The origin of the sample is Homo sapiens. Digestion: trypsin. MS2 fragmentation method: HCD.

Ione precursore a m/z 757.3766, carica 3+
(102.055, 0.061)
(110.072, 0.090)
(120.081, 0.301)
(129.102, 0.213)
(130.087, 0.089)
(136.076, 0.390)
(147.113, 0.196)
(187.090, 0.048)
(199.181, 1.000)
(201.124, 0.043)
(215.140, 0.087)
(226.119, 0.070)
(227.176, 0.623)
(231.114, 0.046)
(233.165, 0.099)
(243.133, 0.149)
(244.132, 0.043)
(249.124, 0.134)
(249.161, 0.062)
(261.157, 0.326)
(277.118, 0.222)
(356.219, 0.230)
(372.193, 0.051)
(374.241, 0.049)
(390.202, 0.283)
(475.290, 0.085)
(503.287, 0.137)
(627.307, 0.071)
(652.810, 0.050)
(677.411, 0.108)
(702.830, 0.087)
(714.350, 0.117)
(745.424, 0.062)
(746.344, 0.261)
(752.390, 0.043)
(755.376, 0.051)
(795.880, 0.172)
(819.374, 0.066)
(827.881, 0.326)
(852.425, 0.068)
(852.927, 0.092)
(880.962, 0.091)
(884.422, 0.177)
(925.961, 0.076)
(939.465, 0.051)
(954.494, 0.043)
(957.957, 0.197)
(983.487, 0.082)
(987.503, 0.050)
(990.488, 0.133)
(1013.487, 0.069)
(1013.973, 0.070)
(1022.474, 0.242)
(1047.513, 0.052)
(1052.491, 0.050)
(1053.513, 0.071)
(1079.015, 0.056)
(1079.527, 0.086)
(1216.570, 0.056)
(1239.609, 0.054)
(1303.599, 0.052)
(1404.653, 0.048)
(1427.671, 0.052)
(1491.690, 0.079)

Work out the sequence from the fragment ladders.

At charge 3+, a precursor m/z of 757.3766 gives a neutral mass of 2269.108 Da.

y ions read from the C-terminal end; the starting point is water plus a proton (19.018):
y1 147.113: +128.095 = K
y2 261.157: +114.044 = N
y3 374.241: +113.084 = L/I
y5 677.411: +303.170 = perhaps F + R (order unknown)
y7 939.465: +262.054 = perhaps D + M(+15.99) (order unknown)
y8 1053.513: +114.048 = N
y9 1216.570: +163.057 = Y
y10 1303.599: +87.029 = S
y11 1404.653: +101.054 = T
y12 1491.690: +87.037 = S
From the final y ion to the whole peptide (MH+): 778.43 = a stretch of undetermined residues

b series, reading in from the N-terminus, initial value a proton (1.007):
b2 227.176: +226.169 = maybe L/I + L/I
b3 356.219: +129.043 = E
b4 503.287: +147.068 = F

Across the two ladders, b 503.287 to the complement of y 1491.690: 276.15 = perhaps L/I + Y (order unknown)

These singly charged ions give only part of the sequence: [226.169]EF[276.15]STSYN[262.054][303.170]LNK. L is written for L/I.

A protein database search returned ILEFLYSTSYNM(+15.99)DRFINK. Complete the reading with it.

226.169 = IL (calculated 226.168)
276.15 = LY (calculated 276.147)
262.054 = M(+15.99)D (calculated 262.062)
303.170 = RF (calculated 303.170)
Peptide mass: 2269.109 Da (calculated).

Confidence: 0.99
Assigned peaks: imm(E) 102.055; imm(F) 120.081; y1-H2O 129.102; y1-NH3 130.087; imm(Y) 136.076; y1 147.113; a2 199.181; LE-CO internal 215.140; b2 227.176; LE internal 243.133; y2-NH3 244.132; EF-CO internal 249.124; y2 261.157; EF internal 277.118; b3 356.219; LEF-H2O internal 372.193; y3 374.241; LEF internal 390.202; a4 475.290; b4 503.287; y5 677.411; y11²⁺ 702.830; y12-CH4SO²⁺ 714.350; y12²⁺ 746.344; y13-CH4SO²⁺ 795.880; y13-NH3²⁺ 819.374; y13²⁺ 827.881; y14-CH4SO²⁺ 852.425; y14-CH4SO²⁺ iso1 852.927; y14²⁺ 884.422; y15-CH4SO²⁺ 925.961; y7 939.465; y15²⁺ 957.957; y16-H2O²⁺ 1013.487; y16-NH3²⁺ 1013.973; y16²⁺ 1022.474; y8 1053.513; y17²⁺ 1079.015; y9 1216.570; y10-CH4SO 1239.609; y10 1303.599; y11 1404.653; y12 1491.690